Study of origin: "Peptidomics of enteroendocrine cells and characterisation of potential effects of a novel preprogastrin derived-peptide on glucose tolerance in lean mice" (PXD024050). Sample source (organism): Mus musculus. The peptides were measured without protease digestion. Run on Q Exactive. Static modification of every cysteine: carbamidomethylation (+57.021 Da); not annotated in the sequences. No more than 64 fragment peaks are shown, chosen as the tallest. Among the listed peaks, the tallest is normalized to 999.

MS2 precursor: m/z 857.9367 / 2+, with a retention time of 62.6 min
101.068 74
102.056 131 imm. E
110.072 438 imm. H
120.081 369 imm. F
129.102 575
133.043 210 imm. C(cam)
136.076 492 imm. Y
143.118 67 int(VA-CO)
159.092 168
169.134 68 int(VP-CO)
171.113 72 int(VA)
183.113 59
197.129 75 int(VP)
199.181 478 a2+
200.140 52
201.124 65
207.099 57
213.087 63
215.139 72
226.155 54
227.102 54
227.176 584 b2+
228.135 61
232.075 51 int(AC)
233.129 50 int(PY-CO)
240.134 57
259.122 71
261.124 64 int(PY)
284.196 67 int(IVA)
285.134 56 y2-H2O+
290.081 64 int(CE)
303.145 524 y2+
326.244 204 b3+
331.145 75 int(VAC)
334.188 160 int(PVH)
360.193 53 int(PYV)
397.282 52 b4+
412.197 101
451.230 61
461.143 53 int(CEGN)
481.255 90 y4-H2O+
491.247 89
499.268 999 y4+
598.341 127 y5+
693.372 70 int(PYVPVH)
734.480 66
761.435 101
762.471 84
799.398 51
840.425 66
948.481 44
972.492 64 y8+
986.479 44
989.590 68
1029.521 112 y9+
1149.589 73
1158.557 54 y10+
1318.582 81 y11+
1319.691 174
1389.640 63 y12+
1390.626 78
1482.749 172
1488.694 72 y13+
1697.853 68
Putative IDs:
1) IIVACEGNPYVPVHF | 99%
Elemental formula: C80H119N19O21S | Cleavages seen: 9 of 14 | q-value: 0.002